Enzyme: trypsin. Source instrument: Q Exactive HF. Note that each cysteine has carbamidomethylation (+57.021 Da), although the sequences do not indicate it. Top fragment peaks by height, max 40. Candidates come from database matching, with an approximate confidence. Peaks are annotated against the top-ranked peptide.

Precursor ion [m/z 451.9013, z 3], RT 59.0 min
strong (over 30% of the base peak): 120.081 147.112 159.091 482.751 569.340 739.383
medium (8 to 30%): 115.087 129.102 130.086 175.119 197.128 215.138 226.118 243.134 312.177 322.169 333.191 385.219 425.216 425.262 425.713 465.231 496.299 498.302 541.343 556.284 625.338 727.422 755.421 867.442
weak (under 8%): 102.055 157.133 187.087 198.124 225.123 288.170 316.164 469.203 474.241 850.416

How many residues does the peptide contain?
Its length is 11 residues.

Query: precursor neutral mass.
1352.682 Da, from (m/z − 1.00728) × 3.

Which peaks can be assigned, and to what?
m/z 175.119: y1 +R
m/z 312.177: y2 +H
m/z 425.262: y3 +L
m/z 496.299: y4 +A
m/z 625.338: y5 +E
m/z 739.383: y6 +N
m/z 867.442: y7 +Q
m/z 482.751: y8++ +P
m/z 322.169: y8+++
m/z 556.284: y9++ +F
m/z 243.134: b2 +EL
m/z 850.416: y7-NH3
m/z 425.216: y7-H2O++
m/z 425.713: y7-NH3++
m/z 474.241: y8-NH3++
m/z 225.123: b2-H2O
m/z 102.055: a1
m/z 215.138: a2
m/z 198.124: int(PQ-CO)
m/z 226.118: int(PQ)
m/z 469.203: int(PQNE)
m/z 120.081: immonium F

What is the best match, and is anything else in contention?
ELFPQNEALHR
Confidence in the match: 99%